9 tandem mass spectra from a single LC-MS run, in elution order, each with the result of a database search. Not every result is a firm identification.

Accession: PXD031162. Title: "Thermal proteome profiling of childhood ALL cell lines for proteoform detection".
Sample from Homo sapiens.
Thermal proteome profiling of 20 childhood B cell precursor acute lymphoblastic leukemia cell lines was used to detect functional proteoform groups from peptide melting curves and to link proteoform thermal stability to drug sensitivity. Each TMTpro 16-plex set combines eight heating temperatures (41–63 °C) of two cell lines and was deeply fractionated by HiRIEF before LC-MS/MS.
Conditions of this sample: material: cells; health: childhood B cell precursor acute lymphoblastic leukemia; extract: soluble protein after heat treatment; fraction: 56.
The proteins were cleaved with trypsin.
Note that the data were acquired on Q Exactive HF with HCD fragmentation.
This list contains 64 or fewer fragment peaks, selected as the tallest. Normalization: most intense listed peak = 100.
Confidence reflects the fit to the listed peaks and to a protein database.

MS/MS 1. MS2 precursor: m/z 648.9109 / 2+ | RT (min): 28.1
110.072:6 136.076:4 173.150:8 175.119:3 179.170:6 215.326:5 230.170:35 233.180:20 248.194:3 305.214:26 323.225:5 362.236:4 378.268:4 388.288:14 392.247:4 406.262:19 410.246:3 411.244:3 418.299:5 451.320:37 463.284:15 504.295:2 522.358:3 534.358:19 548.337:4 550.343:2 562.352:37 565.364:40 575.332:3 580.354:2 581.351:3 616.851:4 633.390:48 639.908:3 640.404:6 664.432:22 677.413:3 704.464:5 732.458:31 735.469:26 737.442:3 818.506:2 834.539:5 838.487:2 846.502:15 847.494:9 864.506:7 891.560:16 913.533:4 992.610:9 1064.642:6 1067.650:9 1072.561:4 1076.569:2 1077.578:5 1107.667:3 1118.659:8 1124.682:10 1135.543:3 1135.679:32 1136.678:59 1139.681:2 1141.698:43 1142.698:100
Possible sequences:
* (+304.21)-TGVAVNK(+304.21) (confidence 99%)
Assigned peaks: cleaved tag (305.214) | a1 (378.268) | b1 (406.262) | y1 (451.320) | b2 (463.284) | a3 (534.358) | y2-NH3 (548.337) | b3 (562.352) | y2 (565.364) | b4 (633.390) | precursor-H2O^2+ (639.908) | y3 (664.432) | a5 (704.464) | b5 (732.458) | y4 (735.469) | a6 (818.506) | y5 (834.539) | b6 (846.502) | y6 (891.560)

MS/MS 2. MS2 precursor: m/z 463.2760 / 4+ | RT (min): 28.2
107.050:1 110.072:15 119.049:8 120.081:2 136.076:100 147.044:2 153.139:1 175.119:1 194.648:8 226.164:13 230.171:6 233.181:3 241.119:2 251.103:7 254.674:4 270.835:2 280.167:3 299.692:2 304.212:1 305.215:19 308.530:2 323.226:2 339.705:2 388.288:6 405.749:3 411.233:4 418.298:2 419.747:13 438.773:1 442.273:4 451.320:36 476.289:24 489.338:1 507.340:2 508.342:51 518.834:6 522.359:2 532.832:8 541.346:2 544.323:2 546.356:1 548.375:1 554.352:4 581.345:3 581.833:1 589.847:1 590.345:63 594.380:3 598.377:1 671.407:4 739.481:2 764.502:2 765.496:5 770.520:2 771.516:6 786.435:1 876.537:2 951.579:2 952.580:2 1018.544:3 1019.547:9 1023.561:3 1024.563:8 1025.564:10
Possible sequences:
* (+304.21)-HRPE(+14.02)LIDYGK(+304.21) (confidence 90%)
Assigned peaks: immonium H (110.072) | immonium Y (136.076) | y1^2+ (226.164) | internal PE(+14.02) (241.119) | y2^2+ (254.674) | b4^3+ (280.167) | b2^2+ (299.692) | cleaved tag (305.215) | b3-NH3^2+ (339.705) | b4-NH3^2+ (411.233) | b4^2+ (419.747) | b1 (442.273) | y1 (451.320) | b5^2+ (476.289) | y2 (508.342) | b6^2+ (532.832) | b2-NH3 (581.345) | b7-NH3^2+ (581.833) | b7^2+ (590.345) | b2 (598.377) | y3 (671.407) | y4 (786.435) | b5 (951.579)

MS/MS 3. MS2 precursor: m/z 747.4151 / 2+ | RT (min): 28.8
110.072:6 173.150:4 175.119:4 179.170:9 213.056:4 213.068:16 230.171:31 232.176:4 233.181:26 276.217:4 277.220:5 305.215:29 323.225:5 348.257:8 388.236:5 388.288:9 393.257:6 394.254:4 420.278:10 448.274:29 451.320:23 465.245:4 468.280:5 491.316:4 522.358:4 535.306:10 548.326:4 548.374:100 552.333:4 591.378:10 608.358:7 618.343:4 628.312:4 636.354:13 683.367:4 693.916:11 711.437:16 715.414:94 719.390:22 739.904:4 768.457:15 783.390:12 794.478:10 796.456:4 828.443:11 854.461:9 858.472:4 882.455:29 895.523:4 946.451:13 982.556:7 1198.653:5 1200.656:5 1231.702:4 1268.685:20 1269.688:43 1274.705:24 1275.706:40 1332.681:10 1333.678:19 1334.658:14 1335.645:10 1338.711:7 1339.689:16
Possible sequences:
* (+304.21)-E(+14.02)STM(+15.99)YPK(+304.21) (confidence 90%)
Assigned peaks: cleaved tag (305.215) | a1 (420.278) | b1 (448.274) | y1 (451.320) | b2 (535.306) | y2 (548.374) | a3 (608.358) | b3-H2O (618.343) | b3 (636.354) | y3 (711.437) | precursor-CH4SO^2+ (715.414) | b4-CH4SO (719.390) | b4 (783.390) | y4-CH4SO (794.478) | y4 (858.472) | b5-CH4SO (882.455) | y5-CH4SO (895.523) | b5 (946.451) | y6-CH4SO (982.556)

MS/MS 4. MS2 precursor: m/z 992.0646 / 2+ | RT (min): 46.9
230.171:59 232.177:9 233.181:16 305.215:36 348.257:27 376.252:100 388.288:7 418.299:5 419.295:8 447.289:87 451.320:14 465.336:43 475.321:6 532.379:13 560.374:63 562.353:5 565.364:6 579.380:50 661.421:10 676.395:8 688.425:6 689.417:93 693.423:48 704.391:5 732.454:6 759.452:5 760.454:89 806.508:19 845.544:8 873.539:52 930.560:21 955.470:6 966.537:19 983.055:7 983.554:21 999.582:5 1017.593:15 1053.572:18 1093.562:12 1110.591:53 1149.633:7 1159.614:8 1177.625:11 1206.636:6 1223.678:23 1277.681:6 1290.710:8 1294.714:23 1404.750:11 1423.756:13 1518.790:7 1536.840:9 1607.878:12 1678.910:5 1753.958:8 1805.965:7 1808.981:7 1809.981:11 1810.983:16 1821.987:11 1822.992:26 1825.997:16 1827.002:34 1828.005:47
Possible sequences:
* (+304.21)-AALEALGSC(+71.04)LNNK(+304.21) (confidence 70%)
Assigned peaks: cleaved tag (305.215) | a1 (348.257) | b1 (376.252) | a2 (419.295) | b2 (447.289) | y1 (451.320) | a3 (532.379) | b3 (560.374) | y2 (565.364) | a4 (661.421) | b4 (689.417) | a5 (732.454) | b5 (760.454) | a6 (845.544) | b6 (873.539) | b7 (930.560) | y5 (966.537) | precursor-H2O^2+ (983.055) | precursor-NH3^2+ (983.554) | b8-H2O (999.582) | b8 (1017.593) | y6 (1053.572) | y7-NH3 (1093.562) | y7 (1110.591) | y8 (1223.678) | y9-NH3 (1277.681) | y9 (1294.714) | y10 (1423.756) | y11 (1536.840) | y12 (1607.878)

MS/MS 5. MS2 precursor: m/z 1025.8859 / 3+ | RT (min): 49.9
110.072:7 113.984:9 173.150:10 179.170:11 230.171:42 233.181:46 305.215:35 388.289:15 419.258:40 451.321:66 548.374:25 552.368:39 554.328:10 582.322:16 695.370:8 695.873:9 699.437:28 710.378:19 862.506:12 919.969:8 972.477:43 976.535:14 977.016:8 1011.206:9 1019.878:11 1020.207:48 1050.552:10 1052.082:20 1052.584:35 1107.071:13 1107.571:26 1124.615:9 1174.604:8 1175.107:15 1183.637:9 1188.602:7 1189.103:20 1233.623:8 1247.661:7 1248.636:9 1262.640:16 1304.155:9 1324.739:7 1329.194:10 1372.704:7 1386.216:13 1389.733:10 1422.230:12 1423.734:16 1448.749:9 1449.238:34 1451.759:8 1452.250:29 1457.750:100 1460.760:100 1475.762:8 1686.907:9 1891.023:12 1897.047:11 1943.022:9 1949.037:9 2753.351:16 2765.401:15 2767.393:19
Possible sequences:
* (+304.21)-NYQFDFLRPQ(+0.98)HSLFNYFTK(+304.21) picked at isotope +1 (confidence 70%)
* (+304.21)-NYQFDFLRPQHSLFN(+0.98)YFTK(+304.21) picked at isotope +1 (confidence 15%)
Assigned peaks (best match): immonium H (110.072) | cleaved tag (305.215) | b1 (419.258) | y1 (451.321) | y2 (552.368) | a2 (554.328) | b2 (582.322) | y3 (699.437) | b3 (710.378) | y4 (862.506) | b12^2+ (919.969) | b5 (972.477) | y5 (976.535) | precursor-NH3^3+ (1019.878) | precursor-NH3^3+ isotope (1020.207) | y14^2+ (1052.082) | y14^2+ isotope (1052.584) | b15^2+ (1107.071) | b15^2+ isotope (1107.571) | y16-NH3^2+ (1174.604) | y16-NH3^2+ isotope (1175.107) | b16^2+ (1188.602) | b16^2+ isotope (1189.103) | b18-NH3^2+ (1304.155) | y9 (1460.760) | y11 (1686.907)

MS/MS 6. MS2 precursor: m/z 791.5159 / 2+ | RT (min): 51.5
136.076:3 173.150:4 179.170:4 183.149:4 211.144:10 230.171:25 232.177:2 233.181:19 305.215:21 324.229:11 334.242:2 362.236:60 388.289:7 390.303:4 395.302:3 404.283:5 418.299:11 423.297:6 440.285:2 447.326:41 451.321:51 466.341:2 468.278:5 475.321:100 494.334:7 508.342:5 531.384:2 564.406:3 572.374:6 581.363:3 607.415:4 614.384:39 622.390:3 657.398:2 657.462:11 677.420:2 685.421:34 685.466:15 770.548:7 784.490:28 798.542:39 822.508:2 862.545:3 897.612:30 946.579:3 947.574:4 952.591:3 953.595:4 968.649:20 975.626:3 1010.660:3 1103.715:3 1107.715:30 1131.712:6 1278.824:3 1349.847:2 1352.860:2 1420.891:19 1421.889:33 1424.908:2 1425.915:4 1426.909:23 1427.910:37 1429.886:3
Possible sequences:
* (+304.21)-GLPLLVAYK(+304.21) (confidence 99%)
Assigned peaks: immonium Y (136.076) | internal LP-CO (183.149) | internal LP (211.144) | cleaved tag (305.215) | internal LPL (324.229) | a1 (334.242) | b1 (362.236) | internal PLLV (423.297) | a2 (447.326) | y1 (451.321) | b2 (475.321) | internal PLLVA (494.334) | b3 (572.374) | y2 (614.384) | internal PLLVAY (657.398) | y3 (685.421) | a5 (770.548) | y4 (784.490) | b5 (798.542) | b6 (897.612) | b7 (968.649) | y6 (1010.660) | a8 (1103.715) | y7 (1107.715) | b8 (1131.712)

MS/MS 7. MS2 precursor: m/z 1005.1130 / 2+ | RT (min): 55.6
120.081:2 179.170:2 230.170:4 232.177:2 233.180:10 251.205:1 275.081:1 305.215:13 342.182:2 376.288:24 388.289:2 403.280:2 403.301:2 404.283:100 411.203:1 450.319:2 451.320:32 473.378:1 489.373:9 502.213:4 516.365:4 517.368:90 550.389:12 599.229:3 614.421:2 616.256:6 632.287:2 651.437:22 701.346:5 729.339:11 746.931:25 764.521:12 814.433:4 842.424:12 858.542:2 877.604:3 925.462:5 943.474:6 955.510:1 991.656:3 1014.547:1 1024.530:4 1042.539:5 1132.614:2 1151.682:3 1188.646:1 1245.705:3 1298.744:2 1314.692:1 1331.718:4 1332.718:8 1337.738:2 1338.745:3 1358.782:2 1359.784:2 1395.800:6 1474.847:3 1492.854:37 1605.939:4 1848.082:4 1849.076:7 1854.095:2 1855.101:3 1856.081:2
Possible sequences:
* (+304.21)-VIPPFC(+57.02)NLLTVK(+304.21) (confidence 99%)
Assigned peaks: immonium F (120.081) | internal C(+57.02)N (275.081) | cleaved tag (305.215) | internal PPF (342.182) | a1 (376.288) | b1 (404.283) | y1 (451.320) | a2 (489.373) | internal PPFC(+57.02) (502.213) | b2 (517.368) | y2 (550.389) | b3 (614.421) | internal PPFC(+57.02)N (616.256) | internal PFC(+57.02)NL (632.287) | y3 (651.437) | internal PPFC(+57.02)NL (729.339) | y10^2+ (746.931) | y4 (764.521) | b5 (858.542) | y5 (877.604) | y6 (991.656) | b7 (1132.614) | y7 (1151.682) | b8 (1245.705) | y8 (1298.744) | b9 (1358.782) | b9 isotope (1359.784) | y9 (1395.800) | y10-H2O (1474.847) | y10 (1492.854) | y11 (1605.939)

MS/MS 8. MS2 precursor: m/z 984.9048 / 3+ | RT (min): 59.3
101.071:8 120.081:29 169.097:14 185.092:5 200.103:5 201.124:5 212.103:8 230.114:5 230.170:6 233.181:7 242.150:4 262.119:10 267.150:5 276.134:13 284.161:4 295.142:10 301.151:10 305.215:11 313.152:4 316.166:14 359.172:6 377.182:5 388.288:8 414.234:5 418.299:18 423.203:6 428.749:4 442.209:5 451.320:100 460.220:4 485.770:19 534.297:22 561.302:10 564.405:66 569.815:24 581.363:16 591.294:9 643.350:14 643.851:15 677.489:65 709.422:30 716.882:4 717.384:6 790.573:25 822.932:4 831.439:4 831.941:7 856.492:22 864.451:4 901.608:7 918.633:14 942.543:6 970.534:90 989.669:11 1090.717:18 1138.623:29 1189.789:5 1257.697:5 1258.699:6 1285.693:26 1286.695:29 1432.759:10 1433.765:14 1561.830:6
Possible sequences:
* (+304.21)-LYQFNPAFFQTTVTAQILLK(+304.21) picked at isotope +1 (confidence 99%)
Assigned peaks: immonium Q (101.071) | immonium F (120.081) | internal PA (169.097) | internal AQ (200.103) | internal TV (201.124) | internal NP (212.103) | internal QT (230.114) | internal QI (242.150) | internal FN (262.119) | internal FF-CO (267.150) | internal QF (276.134) | internal FF (295.142) | internal TAQ (301.151) | cleaved tag (305.215) | internal PAF (316.166) | internal FNP (359.172) | internal FQT (377.182) | internal TAQI (414.234) | b1 (418.299) | internal FFQ (423.203) | y1 (451.320) | y2 (564.405) | b2 (581.363) | internal PAFFQ (591.294) | y3 (677.489) | b3 (709.422) | y4 (790.573) | b4 (856.492) | y5-NH3 (901.608) | y5 (918.633) | a5 (942.543) | b5 (970.534) | y6 (989.669) | y7 (1090.717) | b7 (1138.623) | y8 (1189.789) | a8 (1257.697) | y19-H2O^2+ (1258.699) | b8 (1285.693) | b8 isotope (1286.695) | b9 (1432.759) | b9 isotope (1433.765)

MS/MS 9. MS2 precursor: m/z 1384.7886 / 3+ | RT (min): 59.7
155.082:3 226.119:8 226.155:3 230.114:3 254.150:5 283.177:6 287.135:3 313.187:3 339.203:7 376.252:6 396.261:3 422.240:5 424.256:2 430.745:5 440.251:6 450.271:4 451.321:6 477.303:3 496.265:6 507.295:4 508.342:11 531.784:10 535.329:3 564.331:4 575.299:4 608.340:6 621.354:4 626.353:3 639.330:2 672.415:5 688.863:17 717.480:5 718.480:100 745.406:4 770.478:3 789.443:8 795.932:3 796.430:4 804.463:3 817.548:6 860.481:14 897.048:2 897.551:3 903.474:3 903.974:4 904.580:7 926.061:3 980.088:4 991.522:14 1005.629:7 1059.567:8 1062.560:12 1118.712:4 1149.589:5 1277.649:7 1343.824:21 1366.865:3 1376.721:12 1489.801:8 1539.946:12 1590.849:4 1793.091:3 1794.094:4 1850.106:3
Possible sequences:
* (+304.21)-ATSGPAAMASQVLTQSAQLALGPGVPVPQLTSVPLGK(+304.21) picked at isotope +1 (confidence 99%)
Assigned peaks: internal GP (155.082) | internal PQ (226.119) | internal TQ (230.114) | internal PGV (254.150) | internal ASQ (287.135) | internal AQL (313.187) | internal PQL (339.203) | b1 (376.252) | internal PVPQ (422.240) | internal PQLT (440.251) | internal PGVPV (450.271) | y1 (451.321) | b2 (477.303) | y2 (508.342) | b3 (564.331) | b4 (621.354) | internal PQLTSV (626.353) | y10^2+ (672.415) | y4 (718.480) | y12^2+ (770.478) | b6 (789.443) | y5 (817.548) | b7 (860.481) | y15^2+ (897.048) | y15^2+ isotope (897.551) | y6 (904.580) | b8 (991.522) | y7 (1005.629) | b9 (1062.560) | y8 (1118.712) | b10 (1149.589) | b11 (1277.649) | y10 (1343.824) | b12 (1376.721) | b13 (1489.801) | y12 (1539.946) | b14 (1590.849) | y15 (1793.091) | y15 isotope (1794.094) | y16 (1850.106)